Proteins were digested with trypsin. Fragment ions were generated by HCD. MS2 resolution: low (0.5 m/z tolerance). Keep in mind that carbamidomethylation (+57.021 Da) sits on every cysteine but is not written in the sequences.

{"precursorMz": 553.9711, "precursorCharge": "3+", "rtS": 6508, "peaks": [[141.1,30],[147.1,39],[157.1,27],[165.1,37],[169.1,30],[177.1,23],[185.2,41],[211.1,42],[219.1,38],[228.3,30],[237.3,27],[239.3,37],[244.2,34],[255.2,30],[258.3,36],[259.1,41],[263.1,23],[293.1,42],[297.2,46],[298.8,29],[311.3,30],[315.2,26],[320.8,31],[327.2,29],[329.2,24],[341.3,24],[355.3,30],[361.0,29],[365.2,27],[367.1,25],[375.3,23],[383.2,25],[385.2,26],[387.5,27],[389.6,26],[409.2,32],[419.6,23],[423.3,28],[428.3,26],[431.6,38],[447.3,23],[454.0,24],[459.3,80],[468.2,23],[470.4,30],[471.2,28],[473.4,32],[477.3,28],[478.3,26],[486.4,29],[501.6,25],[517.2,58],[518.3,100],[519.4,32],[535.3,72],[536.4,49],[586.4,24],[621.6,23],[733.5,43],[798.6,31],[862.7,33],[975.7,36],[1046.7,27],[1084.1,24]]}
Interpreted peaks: 147.1 [y1], 237.3 [y4 2+], 258.3 [b3], 311.3 [b4-H2O], 329.2 [b4], 341.3 [y3-H2O], 473.4 [y4], 586.4 [y5 or a7], 733.5 [y6], 798.6 [b9], 862.7 [y7], 975.7 [y8], 1046.7 [y9]
Match: GAEAALTALEM(ox)INVLK
Posterior probability: 99%
PTMs: oxidation on M11; Precursor mass error: +0.1 ppm; Matched intensity: 19%; Cleavages seen: 8 of 15; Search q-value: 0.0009; Neutral mass: 1658.891 Da; Order not fixed by the main ion series: G1-E3, A5-T7, M11-I12, N13-L15